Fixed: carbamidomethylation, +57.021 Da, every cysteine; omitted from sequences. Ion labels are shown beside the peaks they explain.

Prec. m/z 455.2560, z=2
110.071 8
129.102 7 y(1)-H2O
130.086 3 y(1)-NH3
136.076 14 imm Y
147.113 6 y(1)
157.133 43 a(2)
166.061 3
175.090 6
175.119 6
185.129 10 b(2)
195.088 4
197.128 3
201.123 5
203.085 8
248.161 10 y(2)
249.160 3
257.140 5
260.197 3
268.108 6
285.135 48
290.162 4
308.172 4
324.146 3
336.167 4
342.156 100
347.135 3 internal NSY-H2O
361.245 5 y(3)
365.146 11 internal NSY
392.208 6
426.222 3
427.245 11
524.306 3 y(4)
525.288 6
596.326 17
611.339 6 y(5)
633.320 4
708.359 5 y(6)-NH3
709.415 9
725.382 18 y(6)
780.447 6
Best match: ALNSYITK
Confidence: 99%
Molecular formula: C41H68N10O13; Precursor mass error: +0.8 ppm; Matched intensity: 34%; Backbone bonds with an ion: 6 of 7; From protein: Cobyric acid synthase (cobQ, A0A857DH41); Position in protein: 43-50; Precursor neutral mass: 908.497 Da; Order not fixed by the main ion series: A1-L2

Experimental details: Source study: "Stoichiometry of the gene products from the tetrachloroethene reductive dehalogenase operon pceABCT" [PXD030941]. The sample was taken from Dehalobacter restrictus. The protease here was trypsin. Data were collected with HCD fragmentation on Orbitrap Exploris 480.